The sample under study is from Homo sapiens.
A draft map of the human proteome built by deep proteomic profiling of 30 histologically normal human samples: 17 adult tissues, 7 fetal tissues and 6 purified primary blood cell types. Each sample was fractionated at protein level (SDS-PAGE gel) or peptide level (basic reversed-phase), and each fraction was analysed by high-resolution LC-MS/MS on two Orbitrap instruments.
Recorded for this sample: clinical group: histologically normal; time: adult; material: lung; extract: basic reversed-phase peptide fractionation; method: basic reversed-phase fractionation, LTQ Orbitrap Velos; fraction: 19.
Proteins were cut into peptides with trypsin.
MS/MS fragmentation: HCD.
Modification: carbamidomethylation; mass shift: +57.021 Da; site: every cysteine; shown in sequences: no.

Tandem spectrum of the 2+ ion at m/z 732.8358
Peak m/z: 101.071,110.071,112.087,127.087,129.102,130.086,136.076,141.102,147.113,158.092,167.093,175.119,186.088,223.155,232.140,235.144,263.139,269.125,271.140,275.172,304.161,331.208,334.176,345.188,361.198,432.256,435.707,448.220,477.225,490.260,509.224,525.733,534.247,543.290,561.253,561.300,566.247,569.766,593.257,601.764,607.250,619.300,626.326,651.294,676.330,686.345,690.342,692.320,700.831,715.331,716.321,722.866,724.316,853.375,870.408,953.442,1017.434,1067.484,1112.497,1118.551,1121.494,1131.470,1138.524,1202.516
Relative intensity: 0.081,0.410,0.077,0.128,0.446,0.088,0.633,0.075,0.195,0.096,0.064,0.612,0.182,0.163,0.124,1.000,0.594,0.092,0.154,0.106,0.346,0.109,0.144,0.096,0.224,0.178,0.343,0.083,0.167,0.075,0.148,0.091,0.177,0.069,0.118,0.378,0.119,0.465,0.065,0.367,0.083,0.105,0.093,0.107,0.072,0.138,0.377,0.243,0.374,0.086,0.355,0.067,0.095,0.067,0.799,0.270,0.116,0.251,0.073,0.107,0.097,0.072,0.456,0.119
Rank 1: YVANM[Oxidation]HGDETVGR - 99%
PTMs: oxidation on M5 | Molecular formula: C60H93N19O22S | Calculated monoisotopic mass: 1463.6463 Da | Error: +7.3 ppm | Matched intensity: 72% | Protein match: Carboxypeptidase M (CPM, P14384) | Position in protein: 78-90 | Protein's organism: Homo sapiens | Order taken from the database: H6-G7
Annotated peaks:
110.07,imm. H
112.09,imm. R-NH3
136.08,imm. Y
158.09,y1-NH3
175.12,y1
186.09,int(AN)
232.14,y2
235.14,a2
263.14,b2
331.21,y3
334.18,b3
432.26,y4
435.71,y8^2
448.22,b4
477.23,y9-CH4SO^2
509.22,y9^2
534.25,y10-CH4SO^2
543.29,y5-H2O
561.30,y5
566.25,y10^2
569.77,y11-CH4SO^2
593.26,y11-NH3^2
601.76,y11^2
619.30,y12-CH4SO^2
651.29,y12^2
676.33,y6
700.83,parent-CH4SO^2
715.33,y7-H2O
716.32,y7-NH3
724.32,parent-NH3^2
853.38,y8-NH3
870.41,y8
953.44,y9-CH4SO
1017.43,y9
1067.48,y10-CH4SO
1138.52,y11-CH4SO
1202.52,y11